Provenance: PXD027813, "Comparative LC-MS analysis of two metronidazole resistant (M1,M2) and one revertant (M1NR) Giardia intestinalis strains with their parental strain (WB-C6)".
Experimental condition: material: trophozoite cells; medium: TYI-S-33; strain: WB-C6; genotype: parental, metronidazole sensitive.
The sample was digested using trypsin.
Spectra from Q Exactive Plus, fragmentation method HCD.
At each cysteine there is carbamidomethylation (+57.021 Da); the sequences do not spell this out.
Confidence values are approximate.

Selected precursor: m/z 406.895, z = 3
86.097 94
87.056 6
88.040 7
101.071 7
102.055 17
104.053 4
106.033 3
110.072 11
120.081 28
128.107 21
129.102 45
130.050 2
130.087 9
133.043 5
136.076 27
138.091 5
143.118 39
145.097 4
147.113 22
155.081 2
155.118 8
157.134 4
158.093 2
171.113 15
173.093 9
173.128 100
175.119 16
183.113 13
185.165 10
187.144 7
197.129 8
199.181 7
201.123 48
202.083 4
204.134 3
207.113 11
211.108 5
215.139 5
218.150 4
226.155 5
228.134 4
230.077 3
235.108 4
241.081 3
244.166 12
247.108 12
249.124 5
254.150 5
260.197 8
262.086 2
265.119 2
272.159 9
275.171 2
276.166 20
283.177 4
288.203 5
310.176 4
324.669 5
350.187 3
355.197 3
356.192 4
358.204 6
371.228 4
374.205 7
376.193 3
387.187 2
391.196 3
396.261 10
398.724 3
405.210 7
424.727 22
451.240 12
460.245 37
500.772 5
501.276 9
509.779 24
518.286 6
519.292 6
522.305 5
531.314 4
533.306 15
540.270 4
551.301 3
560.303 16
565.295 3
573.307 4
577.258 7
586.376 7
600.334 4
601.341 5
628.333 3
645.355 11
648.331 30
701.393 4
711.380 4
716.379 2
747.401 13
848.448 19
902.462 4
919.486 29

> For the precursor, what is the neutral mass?
M = (m/z − 1.00728) × 3 = 1217.663 Da.

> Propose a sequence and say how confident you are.
VTVATVDKETR (very strong)

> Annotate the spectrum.
  175.119 y1
  276.166 y2
  405.210 y3
  533.306 y4
  648.331 y5
  324.669 y5²⁺
  747.401 y6
  374.205 y6²⁺
  848.448 y7
  424.727 y7²⁺
  919.486 y8
  460.245 y8²⁺
  509.779 y9²⁺
  560.303 y10²⁺
  201.123 b2
  371.228 b4
  158.093 y1-NH3
  902.462 y8-NH3
  451.240 y8-H2O²⁺
  500.772 y9-H2O²⁺
  551.301 y10-H2O²⁺
  183.113 b2-H2O
  173.128 a2
  143.118 VA-CO internal
  145.097 AT-CO internal
  155.081 AT-H2O internal
  171.113 VA internal
  173.093 AT internal
  254.150 TVA-H2O internal
  272.159 TVA internal
  387.187 ATVD internal
  88.040 D immonium
  102.055 E immonium